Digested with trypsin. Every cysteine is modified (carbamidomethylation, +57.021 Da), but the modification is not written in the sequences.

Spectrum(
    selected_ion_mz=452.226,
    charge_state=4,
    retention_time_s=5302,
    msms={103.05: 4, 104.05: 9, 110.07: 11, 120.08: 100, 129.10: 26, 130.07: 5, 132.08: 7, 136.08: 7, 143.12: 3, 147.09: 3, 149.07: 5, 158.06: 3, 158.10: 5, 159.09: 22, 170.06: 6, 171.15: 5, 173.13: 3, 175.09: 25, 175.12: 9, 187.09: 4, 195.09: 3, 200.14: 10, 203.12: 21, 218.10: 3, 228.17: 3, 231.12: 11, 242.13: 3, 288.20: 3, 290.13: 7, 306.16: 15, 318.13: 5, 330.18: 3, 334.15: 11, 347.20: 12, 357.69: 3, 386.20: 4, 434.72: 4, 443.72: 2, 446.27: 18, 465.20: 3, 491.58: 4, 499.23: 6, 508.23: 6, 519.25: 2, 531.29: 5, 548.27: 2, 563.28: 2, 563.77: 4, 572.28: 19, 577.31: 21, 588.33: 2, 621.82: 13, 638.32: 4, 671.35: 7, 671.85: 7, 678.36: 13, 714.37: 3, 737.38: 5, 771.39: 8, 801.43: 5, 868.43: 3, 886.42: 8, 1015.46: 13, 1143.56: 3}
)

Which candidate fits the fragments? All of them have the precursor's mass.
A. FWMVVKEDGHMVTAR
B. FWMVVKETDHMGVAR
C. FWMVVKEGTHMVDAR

A, that is, FWMVVKEDGHMVTAR. Matched b and y ions per candidate: 19 for A, 12 for B and 12 for C.

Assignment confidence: 99%
Fragment ions:
| m/z | ion |
|---|---|
| 104.05 | Imm-M |
| 110.07 | Imm-H |
| 120.08 | Imm-F |
| 159.09 | Imm-W |
| 175.12 | y1 |
| 195.09 | int GH |
| 203.12 | int MV-CO |
| 228.17 | int VK |
| 231.12 | int MV |
| 290.13 | int WM-CO |
| 306.16 | a2 |
| 318.13 | int WM |
| 330.18 | y3-NH3 |
| 334.15 | b2 |
| 347.20 | y3 |
| 357.69 | y6²⁺ |
| 386.20 | y7²⁺ |
| 443.72 | y8²⁺ |
| 446.27 | y4 |
| 465.20 | b3 |
| 491.58 | y13³⁺ |
| 499.23 | y9-H2O²⁺ |
| 508.23 | y9²⁺ |
| 563.28 | y10-H2O²⁺ |
| 563.77 | y10-NH3²⁺ |
| 572.28 | y10²⁺ |
| 577.31 | y5 |
| 621.82 | y11²⁺ |
| 671.35 | y12²⁺ |
| 671.85 | y12²⁺ iso1 |
| 714.37 | y6 |
| 771.39 | y7 |
| 886.42 | y8 |
| 1015.46 | y9 |
| 1143.56 | y10 |